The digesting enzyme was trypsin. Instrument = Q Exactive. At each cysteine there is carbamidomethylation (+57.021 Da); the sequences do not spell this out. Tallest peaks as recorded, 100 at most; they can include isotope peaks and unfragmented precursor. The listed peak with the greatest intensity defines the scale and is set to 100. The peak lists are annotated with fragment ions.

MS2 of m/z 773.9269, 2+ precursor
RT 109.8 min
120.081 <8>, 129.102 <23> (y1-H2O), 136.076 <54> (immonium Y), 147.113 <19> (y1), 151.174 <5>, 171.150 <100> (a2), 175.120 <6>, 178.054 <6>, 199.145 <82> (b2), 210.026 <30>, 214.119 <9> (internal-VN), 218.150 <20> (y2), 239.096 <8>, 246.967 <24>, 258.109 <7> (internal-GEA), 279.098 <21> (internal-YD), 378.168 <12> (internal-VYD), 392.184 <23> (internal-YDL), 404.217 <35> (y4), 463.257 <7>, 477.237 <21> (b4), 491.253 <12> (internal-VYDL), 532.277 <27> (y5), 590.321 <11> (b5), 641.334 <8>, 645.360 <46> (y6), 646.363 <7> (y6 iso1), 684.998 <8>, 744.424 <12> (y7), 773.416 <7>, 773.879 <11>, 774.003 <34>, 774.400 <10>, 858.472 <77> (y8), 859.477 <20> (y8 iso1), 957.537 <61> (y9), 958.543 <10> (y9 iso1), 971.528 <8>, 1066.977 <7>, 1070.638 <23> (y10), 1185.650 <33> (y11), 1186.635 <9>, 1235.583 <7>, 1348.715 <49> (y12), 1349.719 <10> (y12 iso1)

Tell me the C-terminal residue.
Lysine (K)

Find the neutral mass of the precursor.
The neutral mass is 1545.839 Da, from (m/z − 1.00728) × 2.

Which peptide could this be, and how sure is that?
VVYDLVNVIQGEAK
Confidence in the match: firm, 99%

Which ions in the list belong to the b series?
b2, b4 and b5.

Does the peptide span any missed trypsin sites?
None present.

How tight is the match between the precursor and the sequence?
With a calculated m/z of 773.9274, the error comes to -0.7 ppm.